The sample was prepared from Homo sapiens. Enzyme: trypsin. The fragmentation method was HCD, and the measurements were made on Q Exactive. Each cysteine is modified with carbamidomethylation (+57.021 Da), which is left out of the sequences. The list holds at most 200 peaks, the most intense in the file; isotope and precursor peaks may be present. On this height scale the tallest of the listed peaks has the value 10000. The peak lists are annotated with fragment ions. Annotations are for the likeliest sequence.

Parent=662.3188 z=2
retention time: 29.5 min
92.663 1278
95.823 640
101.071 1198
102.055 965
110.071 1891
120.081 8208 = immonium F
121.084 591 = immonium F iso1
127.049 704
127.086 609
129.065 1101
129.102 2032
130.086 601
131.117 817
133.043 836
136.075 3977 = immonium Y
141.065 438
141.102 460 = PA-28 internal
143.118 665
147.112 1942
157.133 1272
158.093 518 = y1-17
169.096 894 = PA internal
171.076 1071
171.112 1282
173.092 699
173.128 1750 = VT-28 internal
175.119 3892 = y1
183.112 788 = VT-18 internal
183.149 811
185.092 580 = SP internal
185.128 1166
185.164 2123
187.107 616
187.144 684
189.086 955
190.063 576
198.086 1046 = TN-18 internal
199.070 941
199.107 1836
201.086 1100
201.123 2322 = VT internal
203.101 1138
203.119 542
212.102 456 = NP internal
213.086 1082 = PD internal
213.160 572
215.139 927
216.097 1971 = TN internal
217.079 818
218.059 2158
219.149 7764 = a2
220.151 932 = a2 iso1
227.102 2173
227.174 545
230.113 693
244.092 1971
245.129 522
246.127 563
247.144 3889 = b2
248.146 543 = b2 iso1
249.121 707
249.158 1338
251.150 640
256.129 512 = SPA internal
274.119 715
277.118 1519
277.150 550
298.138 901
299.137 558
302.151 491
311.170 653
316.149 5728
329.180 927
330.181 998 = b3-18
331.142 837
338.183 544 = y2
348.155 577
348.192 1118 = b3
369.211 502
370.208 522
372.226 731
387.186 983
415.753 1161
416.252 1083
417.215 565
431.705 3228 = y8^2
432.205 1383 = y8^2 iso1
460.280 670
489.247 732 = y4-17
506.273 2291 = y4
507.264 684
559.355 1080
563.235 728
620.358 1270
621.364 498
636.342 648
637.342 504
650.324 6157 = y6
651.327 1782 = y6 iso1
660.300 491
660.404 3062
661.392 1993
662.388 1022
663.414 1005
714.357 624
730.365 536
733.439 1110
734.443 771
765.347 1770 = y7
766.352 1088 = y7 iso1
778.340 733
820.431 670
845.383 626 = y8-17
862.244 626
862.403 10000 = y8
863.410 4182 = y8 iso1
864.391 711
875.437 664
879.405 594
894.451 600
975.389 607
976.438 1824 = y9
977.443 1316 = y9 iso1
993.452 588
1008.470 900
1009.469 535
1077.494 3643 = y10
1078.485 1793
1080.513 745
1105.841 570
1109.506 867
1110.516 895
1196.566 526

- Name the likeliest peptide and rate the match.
  1. FVTNPDGSPAYR: 0.99

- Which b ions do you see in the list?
  b2 and b3.

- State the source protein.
  Complement C3 (C3, P01024), residues 375 to 386.

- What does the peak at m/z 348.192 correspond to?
  It is b3 at m/z 348.192: the first 3 residues (FVT), charge 1+.